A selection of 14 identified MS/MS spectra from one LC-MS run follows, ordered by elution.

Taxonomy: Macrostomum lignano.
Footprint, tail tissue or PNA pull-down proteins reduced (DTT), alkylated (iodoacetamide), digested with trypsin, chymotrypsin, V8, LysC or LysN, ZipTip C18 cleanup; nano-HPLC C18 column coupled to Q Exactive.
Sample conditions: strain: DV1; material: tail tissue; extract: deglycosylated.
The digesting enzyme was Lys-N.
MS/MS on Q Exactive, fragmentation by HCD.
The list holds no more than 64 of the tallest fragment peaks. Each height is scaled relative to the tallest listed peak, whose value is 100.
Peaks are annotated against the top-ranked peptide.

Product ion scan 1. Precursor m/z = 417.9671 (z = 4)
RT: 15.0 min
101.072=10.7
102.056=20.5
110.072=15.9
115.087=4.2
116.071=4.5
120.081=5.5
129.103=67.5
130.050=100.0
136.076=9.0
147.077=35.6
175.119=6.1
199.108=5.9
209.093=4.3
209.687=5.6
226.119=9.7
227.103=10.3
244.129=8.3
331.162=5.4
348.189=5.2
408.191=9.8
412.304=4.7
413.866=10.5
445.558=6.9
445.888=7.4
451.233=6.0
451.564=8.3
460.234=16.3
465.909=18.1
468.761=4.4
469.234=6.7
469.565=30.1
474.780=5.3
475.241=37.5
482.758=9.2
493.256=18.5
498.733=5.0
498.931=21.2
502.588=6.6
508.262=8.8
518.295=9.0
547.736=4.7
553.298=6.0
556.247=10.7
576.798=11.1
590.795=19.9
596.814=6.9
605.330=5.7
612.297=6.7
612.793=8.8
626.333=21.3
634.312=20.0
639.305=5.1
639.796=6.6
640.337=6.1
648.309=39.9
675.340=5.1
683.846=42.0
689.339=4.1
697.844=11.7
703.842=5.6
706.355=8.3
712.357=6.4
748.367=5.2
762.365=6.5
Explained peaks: [(101.072, "immonium Q"), (102.056, "immonium E"), (110.072, "immonium H"), (130.050, "y1-NH3"), (147.077, "y1"), (226.119, "b2-H2O"), (227.103, "b2-NH3"), (244.129, "b2"), (331.162, "b3"), (413.866, "b11+++"), (451.564, "b12+++"), (475.241, "b13+++"), (508.262, "b14+++"), (553.298, "y10-NH3++"), (596.814, "y11-NH3++"), (605.330, "y11++"), (703.842, "b13-NH3++"), (712.357, "b13++"), (762.365, "y14-NH3++")]
Best candidate: KDSESAGRHDRIAVQ
Assignment confidence: almost certain, 99%
Calculated mass: 1667.8339 Da; Precursor mass error: +3.2 ppm; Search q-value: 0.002; Precursor neutral mass: 1667.839 Da

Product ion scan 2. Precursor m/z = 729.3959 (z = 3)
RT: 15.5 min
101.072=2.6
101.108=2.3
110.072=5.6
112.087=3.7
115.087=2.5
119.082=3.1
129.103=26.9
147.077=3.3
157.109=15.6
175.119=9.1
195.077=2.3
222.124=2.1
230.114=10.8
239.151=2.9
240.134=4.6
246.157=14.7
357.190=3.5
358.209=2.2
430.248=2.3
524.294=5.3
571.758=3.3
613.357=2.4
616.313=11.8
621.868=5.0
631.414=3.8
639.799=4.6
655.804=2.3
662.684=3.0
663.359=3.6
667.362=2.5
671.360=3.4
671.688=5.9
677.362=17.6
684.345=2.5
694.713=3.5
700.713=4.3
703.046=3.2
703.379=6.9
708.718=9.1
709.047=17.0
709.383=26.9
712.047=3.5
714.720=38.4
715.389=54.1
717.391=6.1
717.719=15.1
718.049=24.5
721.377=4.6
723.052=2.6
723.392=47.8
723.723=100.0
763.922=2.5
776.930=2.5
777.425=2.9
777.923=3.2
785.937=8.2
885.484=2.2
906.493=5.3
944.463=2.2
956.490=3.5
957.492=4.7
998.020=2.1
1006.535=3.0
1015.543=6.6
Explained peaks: [(101.072, "immonium Q"), (101.108, "a1"), (112.087, "immonium R-NH3"), (157.109, "y1-H2O"), (175.119, "y1"), (239.151, "b2-H2O"), (240.134, "b2-NH3"), (246.157, "y2"), (357.190, "y3-H2O"), (430.248, "y7++"), (613.357, "y10-NH3++"), (616.313, "b5"), (621.868, "y10++"), (723.392, "p-H2O+++"), (723.723, "p-NH3+++"), (776.930, "y13-H2O++"), (777.425, "y13-NH3++"), (777.923, "y13-NH3++ iso1"), (785.937, "y13++"), (906.493, "b15++"), (998.020, "b17-NH3++"), (1006.535, "b17++")]
Best candidate: KQLMDQAEARRTRAREAR
Assignment confidence: highly likely, 90%
Calculated mass: 2185.1610 Da; Precursor mass error: +2.2 ppm; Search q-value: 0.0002; Precursor neutral mass: 2185.166 Da

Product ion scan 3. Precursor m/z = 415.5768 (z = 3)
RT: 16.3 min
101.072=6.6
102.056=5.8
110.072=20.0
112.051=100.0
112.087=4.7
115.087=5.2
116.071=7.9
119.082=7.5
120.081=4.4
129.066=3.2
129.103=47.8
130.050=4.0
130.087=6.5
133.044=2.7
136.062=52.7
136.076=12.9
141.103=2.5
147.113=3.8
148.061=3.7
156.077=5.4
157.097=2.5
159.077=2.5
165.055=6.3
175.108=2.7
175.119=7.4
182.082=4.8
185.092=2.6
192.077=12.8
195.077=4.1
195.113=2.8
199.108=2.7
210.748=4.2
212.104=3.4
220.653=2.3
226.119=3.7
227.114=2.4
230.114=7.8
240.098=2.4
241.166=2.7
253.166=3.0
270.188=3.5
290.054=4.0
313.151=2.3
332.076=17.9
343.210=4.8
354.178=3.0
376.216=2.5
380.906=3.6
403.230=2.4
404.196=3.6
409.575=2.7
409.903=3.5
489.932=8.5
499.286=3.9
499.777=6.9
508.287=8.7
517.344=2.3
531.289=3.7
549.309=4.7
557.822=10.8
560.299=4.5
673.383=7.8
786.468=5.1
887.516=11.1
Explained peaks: [(101.072, "immonium Q"), (112.087, "immonium R-NH3"), (129.103, "y1-H2O"), (130.087, "y1-NH3"), (133.044, "immonium C(cam)"), (147.113, "y1"), (404.196, "y3"), (409.575, "p-H2O+++"), (409.903, "p-NH3+++"), (499.286, "y8-H2O++"), (499.777, "y8-NH3++"), (508.287, "y8++"), (560.299, "y4"), (673.383, "y5"), (786.468, "y6"), (887.516, "y7")]
Best candidate: KTQTIIRPC[Carbamidomethyl]K
Assignment confidence: highly likely, 90%
Calculated mass: 1243.7071 Da; Precursor mass error: +1.2 ppm; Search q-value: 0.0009; Precursor neutral mass: 1243.709 Da

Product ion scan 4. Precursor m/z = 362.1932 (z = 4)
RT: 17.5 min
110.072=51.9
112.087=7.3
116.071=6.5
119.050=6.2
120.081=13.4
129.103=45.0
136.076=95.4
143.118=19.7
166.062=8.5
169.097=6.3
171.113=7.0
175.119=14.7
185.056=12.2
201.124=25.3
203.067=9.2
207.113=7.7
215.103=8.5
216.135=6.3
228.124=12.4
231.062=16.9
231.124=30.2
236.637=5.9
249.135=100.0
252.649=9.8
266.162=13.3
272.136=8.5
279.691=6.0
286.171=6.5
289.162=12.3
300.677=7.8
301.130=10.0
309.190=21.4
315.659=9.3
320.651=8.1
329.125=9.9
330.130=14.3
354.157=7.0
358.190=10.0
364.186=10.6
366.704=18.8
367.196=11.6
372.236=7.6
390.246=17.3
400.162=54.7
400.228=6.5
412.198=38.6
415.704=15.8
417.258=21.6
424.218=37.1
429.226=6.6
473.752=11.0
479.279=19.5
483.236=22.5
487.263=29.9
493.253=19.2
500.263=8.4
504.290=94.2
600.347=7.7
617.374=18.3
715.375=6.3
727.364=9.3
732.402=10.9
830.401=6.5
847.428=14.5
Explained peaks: [(110.072, "immonium H"), (112.087, "immonium R-NH3"), (136.076, "immonium Y"), (143.118, "internal-AV-CO"), (171.113, "internal-AV"), (201.124, "internal-IS"), (203.067, "internal-DD-CO"), (215.103, "internal-VD"), (216.135, "internal-SK"), (231.062, "internal-DD"), (249.135, "b2-NH3"), (252.649, "y4++"), (266.162, "b2"), (272.136, "y2-NH3"), (289.162, "y2"), (300.677, "y5-NH3++"), (301.130, "internal-HY"), (309.190, "y5++"), (330.130, "internal-VDD"), (358.190, "y6-NH3++"), (366.704, "y6++"), (372.236, "internal-SKR"), (400.228, "y3-NH3"), (412.198, "b3-NH3"), (415.704, "y7-NH3++"), (417.258, "y3"), (424.218, "y7++"), (429.226, "b3"), (473.752, "y8++"), (483.236, "b4-NH3"), (487.263, "y4-NH3"), (500.263, "b4"), (504.290, "y4"), (600.347, "y5-NH3"), (617.374, "y5"), (715.375, "y6-NH3"), (732.402, "y6"), (830.401, "y7-NH3"), (847.428, "y7")]
Best candidate: KHYAVDDISKRN
Assignment confidence: almost certain, 99%
Calculated mass: 1444.7423 Da; Precursor mass error: +1.0 ppm; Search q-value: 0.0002; Precursor neutral mass: 1444.744 Da

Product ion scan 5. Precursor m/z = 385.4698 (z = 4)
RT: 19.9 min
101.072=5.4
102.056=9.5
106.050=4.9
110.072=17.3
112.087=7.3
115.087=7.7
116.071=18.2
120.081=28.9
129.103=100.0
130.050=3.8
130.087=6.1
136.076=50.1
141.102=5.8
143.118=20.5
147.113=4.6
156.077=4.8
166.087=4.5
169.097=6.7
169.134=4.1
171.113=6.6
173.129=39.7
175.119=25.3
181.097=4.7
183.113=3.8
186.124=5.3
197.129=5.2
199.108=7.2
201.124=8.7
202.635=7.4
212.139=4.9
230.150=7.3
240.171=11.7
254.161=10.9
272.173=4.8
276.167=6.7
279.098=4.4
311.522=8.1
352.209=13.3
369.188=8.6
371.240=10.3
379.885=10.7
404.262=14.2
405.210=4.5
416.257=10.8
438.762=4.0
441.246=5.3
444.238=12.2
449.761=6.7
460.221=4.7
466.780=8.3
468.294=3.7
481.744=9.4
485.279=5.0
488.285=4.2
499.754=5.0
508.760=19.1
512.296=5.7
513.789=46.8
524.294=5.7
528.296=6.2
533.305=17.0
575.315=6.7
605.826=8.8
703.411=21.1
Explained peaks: [(102.056, "immonium E"), (112.087, "immonium R-NH3"), (129.103, "y1-H2O"), (130.087, "y1-NH3"), (136.076, "immonium Y"), (147.113, "y1"), (199.108, "b2-NH3"), (202.635, "y3++"), (311.522, "y8+++"), (352.209, "y6++"), (404.262, "y3"), (416.257, "y7++"), (466.780, "y8++"), (524.294, "y9++"), (533.305, "y4"), (605.826, "y10++"), (703.411, "y6")]
Best candidate: KSLYDTKGIETRK
Assignment confidence: almost certain, 99%
Calculated mass: 1537.8464 Da; Precursor mass error: +2.4 ppm; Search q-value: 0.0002; Precursor neutral mass: 1537.850 Da

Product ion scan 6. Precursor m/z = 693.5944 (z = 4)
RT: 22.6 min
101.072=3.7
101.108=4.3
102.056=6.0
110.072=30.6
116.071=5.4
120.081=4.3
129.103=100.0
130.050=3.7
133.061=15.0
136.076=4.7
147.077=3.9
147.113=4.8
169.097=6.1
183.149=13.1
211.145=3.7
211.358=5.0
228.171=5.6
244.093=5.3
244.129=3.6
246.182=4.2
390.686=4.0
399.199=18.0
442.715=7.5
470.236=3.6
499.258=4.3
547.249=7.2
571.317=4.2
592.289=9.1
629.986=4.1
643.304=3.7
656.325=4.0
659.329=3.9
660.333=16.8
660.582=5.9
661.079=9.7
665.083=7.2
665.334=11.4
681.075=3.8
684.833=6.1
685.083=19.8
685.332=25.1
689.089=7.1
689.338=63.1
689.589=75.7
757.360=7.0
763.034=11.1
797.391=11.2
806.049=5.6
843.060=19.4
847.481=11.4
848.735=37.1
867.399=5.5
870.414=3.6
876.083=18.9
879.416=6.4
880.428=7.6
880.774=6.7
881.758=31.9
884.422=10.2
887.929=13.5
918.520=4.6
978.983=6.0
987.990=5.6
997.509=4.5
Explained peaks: [(101.072, "immonium Q"), (101.108, "a1"), (102.056, "immonium E"), (110.072, "immonium H"), (133.061, "y1"), (211.145, "b2-NH3"), (228.171, "b2"), (244.093, "y2-H2O"), (390.686, "y6-NH3++"), (399.199, "y6++"), (442.715, "y7++"), (499.258, "y8++"), (547.249, "y4"), (592.289, "b15+++"), (629.986, "b16+++"), (643.304, "y5-NH3"), (660.333, "y5"), (689.089, "p-H2O++++"), (689.338, "p-NH3++++"), (689.589, "p-NH3++++ iso1"), (763.034, "y19+++"), (797.391, "y6"), (806.049, "y20+++"), (848.735, "y21+++"), (867.399, "y7-NH3"), (879.416, "b15-NH3++"), (881.758, "y22+++"), (884.422, "y7"), (887.929, "b15++"), (978.983, "b17-H2O++"), (987.990, "b17++"), (997.509, "y8")]
Best candidate: KVQEARTTNTRDNMELSHLREEN
Assignment confidence: highly likely, 90%
Calculated mass: 2770.3417 Da; Precursor mass error: +2.5 ppm; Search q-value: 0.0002; Precursor neutral mass: 2770.348 Da

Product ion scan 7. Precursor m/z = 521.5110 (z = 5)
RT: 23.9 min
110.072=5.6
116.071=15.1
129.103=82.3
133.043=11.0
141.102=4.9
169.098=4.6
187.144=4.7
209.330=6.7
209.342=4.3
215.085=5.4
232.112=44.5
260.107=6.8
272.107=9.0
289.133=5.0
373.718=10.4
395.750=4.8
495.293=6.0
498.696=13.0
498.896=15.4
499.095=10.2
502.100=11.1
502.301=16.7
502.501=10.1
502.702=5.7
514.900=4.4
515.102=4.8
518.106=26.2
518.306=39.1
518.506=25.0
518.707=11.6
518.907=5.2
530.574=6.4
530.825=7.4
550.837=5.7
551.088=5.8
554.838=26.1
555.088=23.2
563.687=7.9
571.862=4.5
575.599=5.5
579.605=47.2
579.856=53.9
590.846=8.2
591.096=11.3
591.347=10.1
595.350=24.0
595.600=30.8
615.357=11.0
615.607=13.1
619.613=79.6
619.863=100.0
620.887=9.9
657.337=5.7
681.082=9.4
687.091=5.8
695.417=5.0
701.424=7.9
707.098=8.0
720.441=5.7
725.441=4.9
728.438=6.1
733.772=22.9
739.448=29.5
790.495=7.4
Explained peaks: [(116.071, "y1"), (133.043, "immonium C(cam)"), (272.107, "b2-NH3"), (289.133, "b2"), (395.750, "y7++"), (518.106, "p-NH3^5"), (518.306, "p-NH3^5 iso1"), (518.506, "p-NH3^5 iso2"), (518.707, "p-NH3^5 iso3"), (563.687, "y15+++"), (571.862, "y10++"), (720.441, "y20+++"), (739.448, "y21+++"), (790.495, "y7")]
Best candidate: KC[Carbamidomethyl]VGTGGVRPPVRPPVRPPVRPKP
Assignment confidence: highly likely, 90%
Calculated mass: 2602.5118 Da; Precursor mass error: +2.6 ppm; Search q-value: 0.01; Precursor neutral mass: 2602.519 Da

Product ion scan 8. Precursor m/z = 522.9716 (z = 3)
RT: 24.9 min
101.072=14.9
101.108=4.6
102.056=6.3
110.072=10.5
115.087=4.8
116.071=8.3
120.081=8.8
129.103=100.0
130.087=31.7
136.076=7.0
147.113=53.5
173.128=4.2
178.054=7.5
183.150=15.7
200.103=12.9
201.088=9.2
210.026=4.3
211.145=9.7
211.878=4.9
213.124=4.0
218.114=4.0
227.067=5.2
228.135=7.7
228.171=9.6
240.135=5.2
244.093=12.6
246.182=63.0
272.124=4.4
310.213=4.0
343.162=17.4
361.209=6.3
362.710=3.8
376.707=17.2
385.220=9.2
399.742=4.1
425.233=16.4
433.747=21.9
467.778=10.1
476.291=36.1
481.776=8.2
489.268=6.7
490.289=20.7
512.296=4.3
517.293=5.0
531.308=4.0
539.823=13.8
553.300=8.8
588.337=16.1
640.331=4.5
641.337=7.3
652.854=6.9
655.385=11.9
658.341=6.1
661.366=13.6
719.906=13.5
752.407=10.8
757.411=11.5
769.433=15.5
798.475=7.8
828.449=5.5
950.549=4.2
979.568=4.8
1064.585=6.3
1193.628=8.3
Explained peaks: [(101.072, "immonium Q"), (101.108, "a1"), (102.056, "immonium E"), (129.103, "y1-H2O"), (130.087, "y1-NH3"), (147.113, "y1"), (183.150, "internal-PI-CO"), (211.145, "internal-PI"), (228.135, "internal-LN"), (228.171, "y2-H2O"), (240.135, "b2-H2O"), (244.093, "internal-QD"), (246.182, "y2"), (310.213, "internal-PIV"), (343.162, "internal-VQD"), (361.209, "y3"), (376.707, "b6-NH3++"), (385.220, "b6++"), (399.742, "y7++"), (425.233, "b7-NH3++"), (433.747, "b7++"), (481.776, "b8-NH3++"), (489.268, "y4"), (490.289, "b8++"), (512.296, "internal-QRLN"), (517.293, "p-NH3+++"), (531.308, "b9-NH3++"), (539.823, "b9++"), (553.300, "internal-PIVQD"), (588.337, "y5"), (652.854, "b11-NH3++"), (655.385, "b5"), (661.366, "b11++"), (719.906, "y12++"), (752.407, "b6-NH3"), (769.433, "b6"), (798.475, "y7"), (979.568, "b8")]
Best candidate: KEQRLNPIVQDVK
Assignment confidence: almost certain, 99%
Calculated mass: 1565.8889 Da; Precursor mass error: +2.6 ppm; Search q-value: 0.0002; Precursor neutral mass: 1565.893 Da

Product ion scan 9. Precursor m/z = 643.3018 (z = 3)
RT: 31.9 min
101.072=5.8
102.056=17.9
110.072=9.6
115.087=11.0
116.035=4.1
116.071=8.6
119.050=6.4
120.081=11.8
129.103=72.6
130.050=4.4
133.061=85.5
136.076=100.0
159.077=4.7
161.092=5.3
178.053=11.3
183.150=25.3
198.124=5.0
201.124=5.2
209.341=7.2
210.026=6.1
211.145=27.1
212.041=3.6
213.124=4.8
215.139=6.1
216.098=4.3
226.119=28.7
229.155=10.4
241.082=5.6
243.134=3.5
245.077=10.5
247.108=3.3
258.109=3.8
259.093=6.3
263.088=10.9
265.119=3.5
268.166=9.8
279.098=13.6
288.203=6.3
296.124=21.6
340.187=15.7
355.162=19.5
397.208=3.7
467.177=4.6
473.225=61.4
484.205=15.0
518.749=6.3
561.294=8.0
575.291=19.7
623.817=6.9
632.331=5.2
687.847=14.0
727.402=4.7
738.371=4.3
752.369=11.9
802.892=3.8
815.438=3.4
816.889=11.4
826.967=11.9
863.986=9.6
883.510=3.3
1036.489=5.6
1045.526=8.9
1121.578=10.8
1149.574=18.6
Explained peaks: [(101.072, "immonium Q"), (102.056, "immonium E"), (116.035, "y1-NH3"), (120.081, "immonium F"), (133.061, "y1"), (136.076, "immonium Y"), (279.098, "y2-NH3"), (296.124, "y2"), (355.162, "internal-PQE"), (484.205, "internal-PQEE"), (518.749, "b8++"), (575.291, "b9++"), (623.817, "b10++"), (687.847, "b11++"), (752.369, "b12++"), (816.889, "b13++"), (1036.489, "b8"), (1121.578, "a9"), (1149.574, "b9")]
Best candidate: KMEEFRSQLPQEEYN
Assignment confidence: almost certain, 99%
Calculated mass: 1926.8782 Da; Precursor mass error: +2.8 ppm; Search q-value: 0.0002; Precursor neutral mass: 1926.884 Da

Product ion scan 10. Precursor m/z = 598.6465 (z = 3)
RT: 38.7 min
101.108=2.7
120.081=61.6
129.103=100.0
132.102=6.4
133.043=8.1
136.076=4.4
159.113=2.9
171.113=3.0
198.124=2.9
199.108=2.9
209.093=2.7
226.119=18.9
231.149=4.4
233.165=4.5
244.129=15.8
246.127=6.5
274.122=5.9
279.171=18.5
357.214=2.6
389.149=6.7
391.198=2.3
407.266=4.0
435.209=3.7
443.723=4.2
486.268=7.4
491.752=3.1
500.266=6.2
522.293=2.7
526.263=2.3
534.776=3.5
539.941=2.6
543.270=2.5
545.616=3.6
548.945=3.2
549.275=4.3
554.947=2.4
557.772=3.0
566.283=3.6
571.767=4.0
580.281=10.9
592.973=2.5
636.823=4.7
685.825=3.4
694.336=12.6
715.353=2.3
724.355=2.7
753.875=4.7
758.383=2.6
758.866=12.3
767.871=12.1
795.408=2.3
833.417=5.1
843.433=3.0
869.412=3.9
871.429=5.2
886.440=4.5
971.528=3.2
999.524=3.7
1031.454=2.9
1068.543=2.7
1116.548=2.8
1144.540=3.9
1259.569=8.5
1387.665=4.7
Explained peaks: [(101.108, "a1"), (120.081, "immonium F"), (132.102, "y1"), (133.043, "immonium C(cam)"), (198.124, "b2-H2O"), (199.108, "b2-NH3"), (279.171, "y2"), (357.214, "internal-IDK"), (389.149, "internal-C[Carbamidomethyl]ID"), (391.198, "internal-DKF"), (407.266, "y3"), (435.209, "b8-NH3++"), (443.723, "b8++"), (491.752, "b9-NH3++"), (500.266, "b9++"), (522.293, "y4"), (571.767, "b10-NH3++"), (580.281, "b10++"), (592.973, "p-NH3+++"), (636.823, "b11++"), (685.825, "b12-NH3++"), (694.336, "b12++"), (758.383, "b13++"), (795.408, "y6"), (833.417, "y14++"), (869.412, "b8-NH3"), (886.440, "b8"), (971.528, "a9"), (999.524, "b9"), (1387.665, "b12")]
Best candidate: KSVDREGNIC[Carbamidomethyl]IDKFI
Assignment confidence: almost certain, 99%
Calculated mass: 1792.9142 Da; Precursor mass error: +1.9 ppm; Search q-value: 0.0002; Precursor neutral mass: 1792.918 Da

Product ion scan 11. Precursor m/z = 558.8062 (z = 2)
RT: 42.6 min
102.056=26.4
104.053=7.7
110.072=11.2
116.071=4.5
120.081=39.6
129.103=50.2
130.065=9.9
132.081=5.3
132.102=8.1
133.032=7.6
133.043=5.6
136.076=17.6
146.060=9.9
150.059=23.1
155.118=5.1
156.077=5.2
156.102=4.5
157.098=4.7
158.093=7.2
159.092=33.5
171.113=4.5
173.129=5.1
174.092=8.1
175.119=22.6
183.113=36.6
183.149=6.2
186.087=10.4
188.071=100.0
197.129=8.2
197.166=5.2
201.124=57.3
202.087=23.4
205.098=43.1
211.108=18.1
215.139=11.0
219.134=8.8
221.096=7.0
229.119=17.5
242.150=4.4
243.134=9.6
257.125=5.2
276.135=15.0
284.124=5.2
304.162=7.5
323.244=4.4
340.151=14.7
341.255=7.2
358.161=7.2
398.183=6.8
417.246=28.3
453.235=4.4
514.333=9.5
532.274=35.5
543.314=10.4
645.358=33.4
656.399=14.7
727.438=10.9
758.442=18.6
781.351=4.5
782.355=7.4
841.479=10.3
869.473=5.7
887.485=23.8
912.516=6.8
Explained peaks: [(159.092, "immonium W"), (205.098, "y1"), (276.135, "y2"), (323.244, "b3-H2O"), (341.255, "b3"), (543.314, "b5"), (656.399, "b6"), (727.438, "b7"), (841.479, "b8"), (912.516, "b9")]
Best candidate: KLVSDIANAW
Assignment confidence: almost certain, 99%
Calculated mass: 1115.5975 Da; Precursor mass error: +0.3 ppm; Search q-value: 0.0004; Precursor neutral mass: 1115.598 Da

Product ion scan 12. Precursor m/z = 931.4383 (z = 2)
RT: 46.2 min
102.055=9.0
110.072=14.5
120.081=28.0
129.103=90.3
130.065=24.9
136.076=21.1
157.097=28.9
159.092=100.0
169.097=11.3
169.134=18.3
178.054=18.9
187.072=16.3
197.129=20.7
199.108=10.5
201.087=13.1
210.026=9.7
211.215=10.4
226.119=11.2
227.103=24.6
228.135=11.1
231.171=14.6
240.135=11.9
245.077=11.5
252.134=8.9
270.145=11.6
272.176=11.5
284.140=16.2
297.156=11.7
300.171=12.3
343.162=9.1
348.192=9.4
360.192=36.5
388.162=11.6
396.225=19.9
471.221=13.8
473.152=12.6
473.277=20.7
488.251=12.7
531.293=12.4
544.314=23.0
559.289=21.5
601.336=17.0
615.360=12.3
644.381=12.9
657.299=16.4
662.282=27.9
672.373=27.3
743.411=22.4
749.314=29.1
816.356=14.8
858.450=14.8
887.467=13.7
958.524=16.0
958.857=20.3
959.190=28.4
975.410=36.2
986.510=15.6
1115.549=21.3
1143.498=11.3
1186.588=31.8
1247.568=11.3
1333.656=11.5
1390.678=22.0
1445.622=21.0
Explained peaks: [(102.055, "immonium E"), (159.092, "immonium W"), (231.171, "y2"), (240.135, "b2-H2O"), (252.134, "internal-PAT-H2O"), (270.145, "internal-PAT"), (388.162, "internal-SNW"), (471.221, "internal-PATSN"), (531.293, "y4"), (657.299, "internal-PATSNW"), (662.282, "b6"), (749.314, "b7"), (816.356, "b15++"), (887.467, "y8"), (975.410, "b9"), (1143.498, "b11"), (1445.622, "b14")]
Best candidate: KESDAMSPEPATSNWLV
Assignment confidence: highly likely, 90%
Calculated mass: 1860.8564 Da; Precursor mass error: +3.0 ppm; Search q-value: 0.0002; Precursor neutral mass: 1860.862 Da

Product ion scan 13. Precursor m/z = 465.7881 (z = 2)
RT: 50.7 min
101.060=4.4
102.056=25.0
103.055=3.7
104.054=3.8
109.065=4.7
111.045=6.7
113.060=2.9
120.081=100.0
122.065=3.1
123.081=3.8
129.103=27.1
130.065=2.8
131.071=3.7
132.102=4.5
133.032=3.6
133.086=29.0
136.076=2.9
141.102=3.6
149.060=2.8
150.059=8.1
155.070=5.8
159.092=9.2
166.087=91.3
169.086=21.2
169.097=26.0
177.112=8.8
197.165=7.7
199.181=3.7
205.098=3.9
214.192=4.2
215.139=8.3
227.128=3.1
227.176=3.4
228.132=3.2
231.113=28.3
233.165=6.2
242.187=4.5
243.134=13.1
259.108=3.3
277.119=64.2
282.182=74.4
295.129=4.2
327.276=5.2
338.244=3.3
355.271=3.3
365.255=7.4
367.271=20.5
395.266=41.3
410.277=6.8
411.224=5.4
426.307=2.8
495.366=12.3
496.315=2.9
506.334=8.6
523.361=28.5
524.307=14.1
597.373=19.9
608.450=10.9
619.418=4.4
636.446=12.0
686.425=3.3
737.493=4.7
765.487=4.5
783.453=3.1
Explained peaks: [(102.056, "immonium E"), (120.081, "immonium F"), (166.087, "y1"), (214.192, "a2"), (242.187, "b2"), (277.119, "y2-H2O"), (282.182, "internal-LPA"), (295.129, "y2"), (395.266, "internal-LPAL"), (410.277, "b4"), (495.366, "a5"), (506.334, "b5-NH3"), (523.361, "b5"), (524.307, "internal-PALIE"), (608.450, "a6"), (619.418, "b6-NH3"), (636.446, "b6"), (737.493, "a7"), (765.487, "b7")]
Best candidate: KLPALIEF
Assignment confidence: almost certain, 99%
Calculated mass: 929.5586 Da; Precursor mass error: +3.3 ppm; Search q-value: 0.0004; Precursor neutral mass: 929.562 Da

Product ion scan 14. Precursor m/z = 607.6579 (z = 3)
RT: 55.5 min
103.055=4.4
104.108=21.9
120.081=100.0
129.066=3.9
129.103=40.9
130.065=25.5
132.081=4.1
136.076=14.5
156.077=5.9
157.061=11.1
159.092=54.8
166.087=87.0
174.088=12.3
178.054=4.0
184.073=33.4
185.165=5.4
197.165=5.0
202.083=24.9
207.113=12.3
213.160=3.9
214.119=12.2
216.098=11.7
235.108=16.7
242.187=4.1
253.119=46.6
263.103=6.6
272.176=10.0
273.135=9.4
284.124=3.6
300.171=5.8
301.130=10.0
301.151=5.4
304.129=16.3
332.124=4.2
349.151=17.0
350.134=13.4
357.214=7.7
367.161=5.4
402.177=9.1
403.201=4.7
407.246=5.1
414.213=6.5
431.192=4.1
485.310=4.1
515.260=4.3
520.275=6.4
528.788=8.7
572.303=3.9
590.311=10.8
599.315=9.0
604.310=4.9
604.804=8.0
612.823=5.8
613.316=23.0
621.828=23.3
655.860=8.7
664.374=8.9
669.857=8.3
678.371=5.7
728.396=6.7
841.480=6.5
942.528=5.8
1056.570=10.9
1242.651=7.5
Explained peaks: [(120.081, "immonium F"), (159.092, "immonium W"), (166.087, "y1"), (174.088, "internal-NS-CO"), (184.073, "internal-NS-H2O"), (185.165, "internal-IV-CO"), (202.083, "internal-NS"), (213.160, "internal-IV"), (214.119, "internal-VN"), (216.098, "internal-TN"), (235.108, "y2-H2O"), (242.187, "b2"), (253.119, "y2"), (272.176, "internal-WI-CO"), (273.135, "internal-NW-CO"), (300.171, "internal-WI"), (301.130, "internal-NW"), (301.151, "internal-VNS"), (349.151, "y3-H2O"), (350.134, "y3-NH3"), (357.214, "b3"), (367.161, "y3"), (402.177, "internal-TNW"), (414.213, "internal-NWI"), (485.310, "b4"), (515.260, "internal-LTNW"), (520.275, "b9-NH3++"), (528.788, "b9++"), (612.823, "b10-H2O++"), (613.316, "b10-NH3++"), (621.828, "b10++"), (669.857, "b11-NH3++"), (678.371, "b11++"), (728.396, "b6"), (841.480, "b7"), (942.528, "b8"), (1056.570, "b9"), (1242.651, "b10")]
Best candidate: KIDKNELTNWIVNSF
Assignment confidence: almost certain, 99%
Calculated mass: 1819.9468 Da; Precursor mass error: +2.8 ppm; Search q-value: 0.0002; Precursor neutral mass: 1819.952 Da